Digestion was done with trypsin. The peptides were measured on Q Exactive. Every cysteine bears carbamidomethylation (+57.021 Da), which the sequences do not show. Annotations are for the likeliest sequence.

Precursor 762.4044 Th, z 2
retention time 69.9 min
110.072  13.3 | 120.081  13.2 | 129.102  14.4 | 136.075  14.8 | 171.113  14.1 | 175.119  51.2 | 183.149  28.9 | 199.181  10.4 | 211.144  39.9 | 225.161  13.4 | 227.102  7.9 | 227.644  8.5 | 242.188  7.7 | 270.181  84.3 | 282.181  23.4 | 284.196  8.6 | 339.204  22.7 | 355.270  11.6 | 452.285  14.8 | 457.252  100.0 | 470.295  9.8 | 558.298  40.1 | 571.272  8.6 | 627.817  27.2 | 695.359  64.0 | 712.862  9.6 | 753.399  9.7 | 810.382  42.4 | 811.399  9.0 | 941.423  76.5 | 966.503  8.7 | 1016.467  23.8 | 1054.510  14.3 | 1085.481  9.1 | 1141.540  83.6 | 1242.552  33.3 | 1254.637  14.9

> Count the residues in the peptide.
Peptide length = 14 residues.

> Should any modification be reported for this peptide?
No.

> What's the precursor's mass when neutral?
First m/z − 1.00728, then × 2: 1522.794 Da.

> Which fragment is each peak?
110.072 = immonium H; 129.102 = a2; 171.113 = internal GI; 175.119 = y1; 242.188 = a3; 270.181 = b3; 284.196 = internal GII; 452.285 = b5-H2O; 457.252 = y4; 470.295 = b5; 558.298 = y5; 571.272 = y10++; 627.817 = y11++; 695.359 = y6; 712.862 = y13++; 753.399 = precursor-H2O++; 810.382 = y7; 941.423 = y8; 966.503 = b9; 1054.510 = y9; 1141.540 = y10; 1254.637 = y11

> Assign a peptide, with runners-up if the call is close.
#1 VGIISLMDHTPGQR: firm